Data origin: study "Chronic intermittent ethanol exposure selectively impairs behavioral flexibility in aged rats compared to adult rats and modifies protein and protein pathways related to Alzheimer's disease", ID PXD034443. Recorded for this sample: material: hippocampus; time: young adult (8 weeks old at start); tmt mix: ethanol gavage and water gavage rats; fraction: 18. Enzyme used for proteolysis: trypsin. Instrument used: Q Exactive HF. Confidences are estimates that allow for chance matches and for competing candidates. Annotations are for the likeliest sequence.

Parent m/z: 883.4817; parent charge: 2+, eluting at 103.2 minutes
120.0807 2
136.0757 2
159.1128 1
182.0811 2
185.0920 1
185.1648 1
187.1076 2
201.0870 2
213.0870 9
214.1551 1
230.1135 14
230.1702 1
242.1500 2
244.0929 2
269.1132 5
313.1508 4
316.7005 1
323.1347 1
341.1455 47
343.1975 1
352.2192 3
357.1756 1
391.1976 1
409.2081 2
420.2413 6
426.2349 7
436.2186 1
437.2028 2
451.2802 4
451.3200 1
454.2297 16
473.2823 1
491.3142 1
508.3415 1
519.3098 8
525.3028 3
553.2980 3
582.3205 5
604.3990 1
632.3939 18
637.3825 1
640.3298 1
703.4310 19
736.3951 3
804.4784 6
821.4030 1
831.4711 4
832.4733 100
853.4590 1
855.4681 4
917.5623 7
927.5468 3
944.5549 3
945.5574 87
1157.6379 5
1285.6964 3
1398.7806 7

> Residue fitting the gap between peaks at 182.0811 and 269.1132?
Measured gap 87.0321 versus residue mass 87.0320: a match to serine (S).

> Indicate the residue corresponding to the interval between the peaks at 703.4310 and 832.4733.
It works out to 129.0423, which fits glutamate (E) (residue mass 129.0426).

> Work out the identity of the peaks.
182.0811 is y1 | 269.1132 is y2 | 821.4030 is y7 | 420.2413 is b1 | 519.3098 is b2 | 632.3939 is b3 | 703.4310 is b4 | 832.4733 is b5 | 945.5574 is b6 | 1157.6379 is b8 | 1285.6964 is b9 | 1398.7806 is b10 | 927.5468 is b6-H2O | 491.3142 is a2 | 604.3990 is a3 | 804.4784 is a5 | 917.5623 is a6 | 159.1128 is VS-CO internal | 185.0920 is PD-CO internal | 187.1076 is VS internal | 201.0870 is AE internal | 213.0870 is PD internal | 214.1551 is QL-CO internal | 242.1500 is QL internal | 244.0929 is DQ internal | 341.1455 is PDQ internal | 357.1756 is DQL internal | 454.2297 is IPDQ internal | 553.2980 is PDQLV internal | 640.3298 is PDQLVS internal | 136.0757 is imm(Y)

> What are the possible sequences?
[TMTpro]-DVLAEIPDQLVSY [99%]

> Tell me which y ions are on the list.
y1, y2 and y7.